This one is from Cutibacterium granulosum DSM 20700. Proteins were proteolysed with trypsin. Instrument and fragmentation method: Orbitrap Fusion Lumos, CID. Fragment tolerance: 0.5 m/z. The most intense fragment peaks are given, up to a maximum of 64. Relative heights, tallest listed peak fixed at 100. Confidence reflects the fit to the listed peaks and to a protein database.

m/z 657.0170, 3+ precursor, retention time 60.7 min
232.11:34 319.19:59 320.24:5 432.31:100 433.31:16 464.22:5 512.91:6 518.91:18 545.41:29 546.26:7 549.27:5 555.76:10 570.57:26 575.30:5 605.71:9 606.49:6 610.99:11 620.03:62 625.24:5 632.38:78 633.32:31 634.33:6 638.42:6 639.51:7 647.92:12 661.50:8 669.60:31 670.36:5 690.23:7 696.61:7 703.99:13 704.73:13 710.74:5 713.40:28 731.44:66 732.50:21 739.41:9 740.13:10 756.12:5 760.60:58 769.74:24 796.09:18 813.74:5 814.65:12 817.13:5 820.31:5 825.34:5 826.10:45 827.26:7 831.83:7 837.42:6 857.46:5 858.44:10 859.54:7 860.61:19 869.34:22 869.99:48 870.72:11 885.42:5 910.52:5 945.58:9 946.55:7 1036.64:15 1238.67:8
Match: TALETAHTAQDVVSILSGR (prob. 0.99)
Intensity explained: 67% | Backbone bonds with an ion: 9 of 18 | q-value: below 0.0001 | Species: Cutibacterium granulosum | Order taken from the database: T1-T8, A9-Q10, G18-R19
Marked peaks: y2 232.11; y3 319.19; y4 432.31; y5 545.41; y6 632.38; y7 731.44; y9 945.58; b8 825.34; b11^2 570.57; b12 1238.67; b12^2 620.03; b13^2 669.60; b15^2 769.74; b16^2 826.10; b17^2 869.34; b12-H2O^2 610.99; b14-H2O^2 703.99; b15-H2O^2 760.60; b16-H2O^2 817.13; b17-H2O^2 860.61; y4 M+1 433.31; y5 M+1 546.26; y6 M+1 633.32; y7 M+1 732.50